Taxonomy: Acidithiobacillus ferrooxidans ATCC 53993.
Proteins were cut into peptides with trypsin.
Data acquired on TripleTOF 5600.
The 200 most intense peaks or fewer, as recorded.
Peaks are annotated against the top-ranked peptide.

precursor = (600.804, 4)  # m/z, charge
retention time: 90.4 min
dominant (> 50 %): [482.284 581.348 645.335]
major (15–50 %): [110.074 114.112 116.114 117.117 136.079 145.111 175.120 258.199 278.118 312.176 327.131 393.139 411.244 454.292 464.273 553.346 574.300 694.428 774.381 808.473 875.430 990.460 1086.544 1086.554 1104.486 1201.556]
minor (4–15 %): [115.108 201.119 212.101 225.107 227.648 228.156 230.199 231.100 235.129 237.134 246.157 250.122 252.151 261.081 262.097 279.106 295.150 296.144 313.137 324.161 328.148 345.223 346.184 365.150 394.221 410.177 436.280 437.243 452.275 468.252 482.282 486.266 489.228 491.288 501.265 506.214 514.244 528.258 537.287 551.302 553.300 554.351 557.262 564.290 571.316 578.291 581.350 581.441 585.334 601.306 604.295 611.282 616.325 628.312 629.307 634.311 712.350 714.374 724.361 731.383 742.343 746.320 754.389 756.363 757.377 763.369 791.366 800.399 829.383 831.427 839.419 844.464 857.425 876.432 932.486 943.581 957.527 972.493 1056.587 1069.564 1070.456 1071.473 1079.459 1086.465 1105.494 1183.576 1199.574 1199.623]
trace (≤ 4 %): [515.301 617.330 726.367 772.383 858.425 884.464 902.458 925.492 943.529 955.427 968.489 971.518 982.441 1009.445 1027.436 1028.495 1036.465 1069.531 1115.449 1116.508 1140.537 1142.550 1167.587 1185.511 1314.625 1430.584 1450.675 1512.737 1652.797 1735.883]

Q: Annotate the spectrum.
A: 175.120: y1, 312.176: y2, 411.244: y3, 574.300: y4, 645.335: y5, 774.381: y6, 875.430: y7, 990.460: y8, 1104.486: y9, 1201.556: y10, 1314.625: y11, 1028.495: y17++, 345.223: b2, 482.284: b3, 581.350: b4, 694.428: b5, 808.473: b6, 971.518: b7, 486.266: b7++, 1086.554: b8, 1199.623: b9, 295.150: y2-NH3, 394.221: y3-NH3, 628.312: y5-NH3, 756.363: y6-H2O, 757.377: y6-NH3, 857.425: y7-H2O, 464.273: b3-H2O, 1069.564: b8-NH3, 754.389: b12-H2O++, 230.199: a1, 454.292: a3, 212.101: int(PN), 237.134: int(HV), 324.161: int(SHV), 393.139: int(NYD), 489.228: int(YDIP), 110.074: imm(H), 114.112: reporter, 115.108: reporter, 116.114: reporter, 117.117: reporter, 858.425: y7-H2O iso1, 876.432: y7 iso1, 1105.494: y9 iso1

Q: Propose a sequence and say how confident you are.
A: (+144.10)-ISHVINYDIPNDTEAYVHR
Certainty: 0.99